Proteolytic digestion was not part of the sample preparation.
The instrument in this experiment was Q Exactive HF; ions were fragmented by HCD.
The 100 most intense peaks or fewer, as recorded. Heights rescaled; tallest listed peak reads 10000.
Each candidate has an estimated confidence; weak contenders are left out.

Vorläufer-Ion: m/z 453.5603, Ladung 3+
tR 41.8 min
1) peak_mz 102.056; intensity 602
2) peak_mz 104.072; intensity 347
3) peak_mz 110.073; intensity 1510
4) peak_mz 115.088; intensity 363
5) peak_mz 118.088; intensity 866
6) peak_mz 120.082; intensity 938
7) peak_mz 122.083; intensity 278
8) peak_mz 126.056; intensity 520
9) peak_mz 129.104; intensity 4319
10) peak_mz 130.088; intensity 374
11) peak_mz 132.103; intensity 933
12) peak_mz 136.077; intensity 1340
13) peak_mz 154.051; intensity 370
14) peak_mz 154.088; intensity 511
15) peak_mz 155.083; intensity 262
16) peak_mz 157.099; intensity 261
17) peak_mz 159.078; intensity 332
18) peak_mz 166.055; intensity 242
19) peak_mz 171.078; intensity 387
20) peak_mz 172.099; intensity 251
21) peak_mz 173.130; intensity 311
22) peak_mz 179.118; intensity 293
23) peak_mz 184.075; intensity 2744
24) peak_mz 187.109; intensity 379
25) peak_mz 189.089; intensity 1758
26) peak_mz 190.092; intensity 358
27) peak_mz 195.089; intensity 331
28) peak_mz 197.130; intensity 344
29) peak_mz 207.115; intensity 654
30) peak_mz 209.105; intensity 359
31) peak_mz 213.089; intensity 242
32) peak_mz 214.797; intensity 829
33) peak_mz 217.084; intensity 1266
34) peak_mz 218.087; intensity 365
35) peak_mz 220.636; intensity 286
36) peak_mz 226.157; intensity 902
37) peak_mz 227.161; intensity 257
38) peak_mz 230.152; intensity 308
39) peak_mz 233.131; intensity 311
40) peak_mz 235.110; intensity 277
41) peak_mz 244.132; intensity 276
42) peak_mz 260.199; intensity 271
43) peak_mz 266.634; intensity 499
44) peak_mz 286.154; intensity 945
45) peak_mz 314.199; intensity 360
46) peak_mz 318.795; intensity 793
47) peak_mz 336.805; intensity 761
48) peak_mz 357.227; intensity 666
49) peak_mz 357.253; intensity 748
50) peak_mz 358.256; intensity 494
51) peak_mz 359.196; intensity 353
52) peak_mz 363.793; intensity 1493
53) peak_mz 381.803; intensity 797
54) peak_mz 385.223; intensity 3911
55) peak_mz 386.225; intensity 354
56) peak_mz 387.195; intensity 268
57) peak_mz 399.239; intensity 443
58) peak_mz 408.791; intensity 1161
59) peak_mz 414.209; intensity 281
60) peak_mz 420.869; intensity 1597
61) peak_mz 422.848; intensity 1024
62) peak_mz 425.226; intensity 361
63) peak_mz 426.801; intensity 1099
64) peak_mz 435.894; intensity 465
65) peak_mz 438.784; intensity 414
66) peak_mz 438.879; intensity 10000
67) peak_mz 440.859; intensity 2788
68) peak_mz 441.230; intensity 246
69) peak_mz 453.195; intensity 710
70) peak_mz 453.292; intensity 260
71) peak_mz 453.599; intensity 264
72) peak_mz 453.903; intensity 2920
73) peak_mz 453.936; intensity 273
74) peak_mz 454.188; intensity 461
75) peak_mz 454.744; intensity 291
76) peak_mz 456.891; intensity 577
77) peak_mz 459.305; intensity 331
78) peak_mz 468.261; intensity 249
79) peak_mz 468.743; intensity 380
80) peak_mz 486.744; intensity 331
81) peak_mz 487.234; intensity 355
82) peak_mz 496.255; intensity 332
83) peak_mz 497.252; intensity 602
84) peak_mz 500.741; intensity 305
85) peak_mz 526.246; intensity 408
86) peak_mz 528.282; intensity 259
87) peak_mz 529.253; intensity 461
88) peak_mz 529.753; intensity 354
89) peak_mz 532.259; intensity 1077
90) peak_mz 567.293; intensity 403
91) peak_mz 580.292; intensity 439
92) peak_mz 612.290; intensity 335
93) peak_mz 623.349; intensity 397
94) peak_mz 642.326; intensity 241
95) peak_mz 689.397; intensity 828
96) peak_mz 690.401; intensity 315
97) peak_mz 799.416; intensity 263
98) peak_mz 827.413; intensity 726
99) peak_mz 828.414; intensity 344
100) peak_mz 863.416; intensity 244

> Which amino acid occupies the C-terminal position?
Valine, written V.

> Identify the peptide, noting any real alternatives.
  REVM[+15.9949]PYAHGPSV (confidence 99%)

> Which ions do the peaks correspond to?
118.088: y1; 359.196: y4; 496.255: y5; 567.293: y6; 827.413: y8; 414.209: y8++; 286.154: b2; 385.223: b3; 532.259: b4; 266.634: b4++; 863.416: b7; 500.741: b8++; 529.253: b9++; 187.109: y2-H2O; 468.261: b4-CH4SO; 612.290: b5-NH3; 799.416: b7-CH4SO; 357.227: a3; 526.246: int PYAHG; 102.056: immonium E; 110.073: immonium H; 136.077: immonium Y; 386.225: b3 isotope; 529.753: b9++ isotope; 828.414: y8 isotope

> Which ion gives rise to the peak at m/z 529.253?
The ion b9++ accounts for m/z 529.253: the first 9 residues (REVMPYAHG), charge 2+.

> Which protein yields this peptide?
Oligodendrocyte transcription factor 2 (OLIG2, Q13516), residues 132 to 143; number of other genes with the same peptide: 1.